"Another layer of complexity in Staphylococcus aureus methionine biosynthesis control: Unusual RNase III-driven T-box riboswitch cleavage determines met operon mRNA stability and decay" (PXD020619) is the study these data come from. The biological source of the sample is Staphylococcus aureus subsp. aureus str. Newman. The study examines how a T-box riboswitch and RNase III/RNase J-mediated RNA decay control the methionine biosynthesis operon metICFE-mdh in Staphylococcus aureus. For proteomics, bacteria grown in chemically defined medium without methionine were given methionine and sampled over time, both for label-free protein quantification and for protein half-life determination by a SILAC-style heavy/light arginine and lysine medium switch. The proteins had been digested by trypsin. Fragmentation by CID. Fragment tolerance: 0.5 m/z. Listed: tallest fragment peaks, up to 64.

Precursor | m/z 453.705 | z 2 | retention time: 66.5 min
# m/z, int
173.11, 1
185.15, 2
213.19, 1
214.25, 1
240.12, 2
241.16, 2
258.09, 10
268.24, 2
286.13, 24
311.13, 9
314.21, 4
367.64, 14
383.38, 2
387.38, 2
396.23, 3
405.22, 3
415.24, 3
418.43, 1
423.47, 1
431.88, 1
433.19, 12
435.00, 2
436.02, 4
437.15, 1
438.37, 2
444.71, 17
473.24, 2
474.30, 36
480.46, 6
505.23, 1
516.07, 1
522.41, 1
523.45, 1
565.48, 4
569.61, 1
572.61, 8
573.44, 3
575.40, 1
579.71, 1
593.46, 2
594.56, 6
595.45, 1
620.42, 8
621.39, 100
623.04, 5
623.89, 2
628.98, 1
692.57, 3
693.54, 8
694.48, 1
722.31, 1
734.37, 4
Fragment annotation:
185.15	y1 +R[+10.0083]
314.21	y2 +E
474.30	y3 +C[+57.0215]
621.39	y4 +F
311.13	y4++
734.37	y5 +L
367.64	y5++
396.23	y6++ +G
286.13	b3 +DGL
433.19	b4 +F
415.24	b4-H2O
258.09	a3
405.22	a4
444.71	prec-H2O++
Interpretation: DGLFC[+57.0215]ER[+10.0083]
Certainty: high
Modifications: carbamidomethylation on C5 and a heavy SILAC label on R7 | Calculated mass: 905.3941 Da | Bonds covered: 6 of 6 | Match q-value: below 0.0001 | Measured neutral mass: 905.395 Da | Stretches of unproven order: none